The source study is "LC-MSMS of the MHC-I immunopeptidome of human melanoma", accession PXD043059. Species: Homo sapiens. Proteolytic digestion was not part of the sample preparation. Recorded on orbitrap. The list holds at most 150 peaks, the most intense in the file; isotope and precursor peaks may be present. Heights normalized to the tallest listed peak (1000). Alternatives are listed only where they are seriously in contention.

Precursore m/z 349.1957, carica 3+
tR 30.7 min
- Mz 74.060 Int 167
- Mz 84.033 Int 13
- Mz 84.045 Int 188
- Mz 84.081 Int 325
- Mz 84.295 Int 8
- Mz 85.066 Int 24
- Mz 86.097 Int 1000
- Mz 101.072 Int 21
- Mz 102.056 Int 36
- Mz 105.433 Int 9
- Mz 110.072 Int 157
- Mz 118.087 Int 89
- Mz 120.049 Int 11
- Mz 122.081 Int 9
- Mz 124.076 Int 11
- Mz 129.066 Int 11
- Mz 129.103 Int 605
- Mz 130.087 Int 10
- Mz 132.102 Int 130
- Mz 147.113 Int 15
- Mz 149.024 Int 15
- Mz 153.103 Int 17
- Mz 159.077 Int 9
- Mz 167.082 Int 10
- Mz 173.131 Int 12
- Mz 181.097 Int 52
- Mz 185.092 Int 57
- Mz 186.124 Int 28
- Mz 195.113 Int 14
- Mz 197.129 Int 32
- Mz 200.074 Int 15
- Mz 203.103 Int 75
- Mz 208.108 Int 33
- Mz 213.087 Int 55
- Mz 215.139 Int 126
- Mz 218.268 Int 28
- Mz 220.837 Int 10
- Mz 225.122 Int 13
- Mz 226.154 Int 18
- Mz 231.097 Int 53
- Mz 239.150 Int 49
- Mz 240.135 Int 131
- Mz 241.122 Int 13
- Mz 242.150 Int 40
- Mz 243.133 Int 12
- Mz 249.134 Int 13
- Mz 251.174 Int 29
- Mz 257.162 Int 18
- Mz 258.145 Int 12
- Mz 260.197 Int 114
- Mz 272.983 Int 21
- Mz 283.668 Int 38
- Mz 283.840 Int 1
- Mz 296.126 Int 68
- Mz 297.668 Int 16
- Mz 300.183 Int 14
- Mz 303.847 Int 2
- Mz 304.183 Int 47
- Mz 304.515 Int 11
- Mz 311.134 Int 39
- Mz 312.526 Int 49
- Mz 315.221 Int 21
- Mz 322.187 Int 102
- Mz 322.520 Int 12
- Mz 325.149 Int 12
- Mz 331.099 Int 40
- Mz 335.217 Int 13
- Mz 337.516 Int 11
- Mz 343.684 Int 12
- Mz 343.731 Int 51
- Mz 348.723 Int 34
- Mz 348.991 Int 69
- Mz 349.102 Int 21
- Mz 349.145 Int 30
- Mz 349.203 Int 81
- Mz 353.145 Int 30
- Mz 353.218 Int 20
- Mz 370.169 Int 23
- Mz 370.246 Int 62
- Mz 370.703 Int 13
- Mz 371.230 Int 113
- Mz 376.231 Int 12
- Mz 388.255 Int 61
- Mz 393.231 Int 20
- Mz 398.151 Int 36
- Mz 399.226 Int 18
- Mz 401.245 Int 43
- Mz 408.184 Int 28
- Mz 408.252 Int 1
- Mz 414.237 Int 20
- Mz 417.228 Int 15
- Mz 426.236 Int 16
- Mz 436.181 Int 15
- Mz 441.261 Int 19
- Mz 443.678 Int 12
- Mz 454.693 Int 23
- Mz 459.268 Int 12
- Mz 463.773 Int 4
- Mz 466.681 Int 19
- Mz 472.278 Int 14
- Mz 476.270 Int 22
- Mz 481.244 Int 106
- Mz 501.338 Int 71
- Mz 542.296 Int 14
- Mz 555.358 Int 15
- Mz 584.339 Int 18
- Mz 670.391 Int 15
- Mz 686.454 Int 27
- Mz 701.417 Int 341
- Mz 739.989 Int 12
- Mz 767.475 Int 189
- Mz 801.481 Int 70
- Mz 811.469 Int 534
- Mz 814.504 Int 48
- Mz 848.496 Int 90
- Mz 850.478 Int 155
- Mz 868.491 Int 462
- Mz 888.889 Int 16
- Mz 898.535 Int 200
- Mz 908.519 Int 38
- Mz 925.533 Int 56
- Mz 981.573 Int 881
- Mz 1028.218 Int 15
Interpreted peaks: 84.045 Imm-Q-NH3; 84.081 Imm-K-NH3; 86.097 Imm-L/I; 101.072 Imm-Q; 120.049 a1; 132.102 y1; 181.097 b2-CH4SO; 251.174 y4²⁺; 260.197 y2; 296.126 b3-CH4SO; 300.183 y8³⁺; 315.221 y5²⁺; 335.217 y6-NH3²⁺; 343.731 y6²⁺; 353.145 b4-CH4SO; 370.246 y3-H2O; 371.230 y3-NH3; 388.255 y3; 401.245 y7²⁺; 414.237 int DGKI; 441.261 y8-NH3²⁺; 481.244 b5-CH4SO; 501.338 y4; 686.454 y6; 801.481 y7; 850.478 b8-CH4SO; 898.535 y8
Possible identities:
* M[Oxidation]PDGKIQKL [99%]
Chemical formula: C45H80N12O14S
Calculated monoisotopic mass: 1044.5638 Da
Precursor mass error: +1.4 ppm
Explained intensity: 34%
Bonds covered: 8 of 8
Organism: Homo sapiens
Neutral mass: 1044.565 Da
Residues whose order the peaks leave open: none